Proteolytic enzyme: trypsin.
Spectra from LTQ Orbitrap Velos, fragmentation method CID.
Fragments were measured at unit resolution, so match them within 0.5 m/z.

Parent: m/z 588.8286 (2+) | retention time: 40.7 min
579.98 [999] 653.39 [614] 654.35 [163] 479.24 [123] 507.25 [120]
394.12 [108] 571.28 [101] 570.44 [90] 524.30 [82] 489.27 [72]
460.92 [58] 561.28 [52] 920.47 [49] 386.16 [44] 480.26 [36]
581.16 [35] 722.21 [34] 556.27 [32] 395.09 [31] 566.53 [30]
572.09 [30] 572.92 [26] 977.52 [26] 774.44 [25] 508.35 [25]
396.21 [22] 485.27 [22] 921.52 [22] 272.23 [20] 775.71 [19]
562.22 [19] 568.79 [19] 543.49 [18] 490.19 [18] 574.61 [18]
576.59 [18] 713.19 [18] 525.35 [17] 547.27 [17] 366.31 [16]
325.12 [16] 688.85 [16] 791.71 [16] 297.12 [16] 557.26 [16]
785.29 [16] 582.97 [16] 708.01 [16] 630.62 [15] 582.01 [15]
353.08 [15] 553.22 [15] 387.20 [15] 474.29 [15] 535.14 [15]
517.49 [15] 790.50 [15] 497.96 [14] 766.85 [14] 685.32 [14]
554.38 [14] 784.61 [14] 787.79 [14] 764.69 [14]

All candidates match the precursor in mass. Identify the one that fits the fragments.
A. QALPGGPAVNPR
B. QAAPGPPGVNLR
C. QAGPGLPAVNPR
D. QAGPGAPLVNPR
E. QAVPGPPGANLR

Which one? C, QAGPGLPAVNPR.

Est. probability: 0.99
Fragment ions: y3 = 386.16; y4 = 485.27; y5 = 556.27; y6 = 653.39; y9 = 920.47; y9++ = 460.92; y10 = 977.52; y10++ = 489.27; b6 = 524.30; b5-NH3 = 394.12; b6-NH3 = 507.25; b9-NH3 = 774.44; precursor-H2O++ = 579.98; y3 isotope = 387.20; b5-NH3 isotope = 395.09; b6-NH3 isotope = 508.35; b6 isotope = 525.35; y5 isotope = 557.26; y6 isotope = 654.35; y9 isotope = 921.52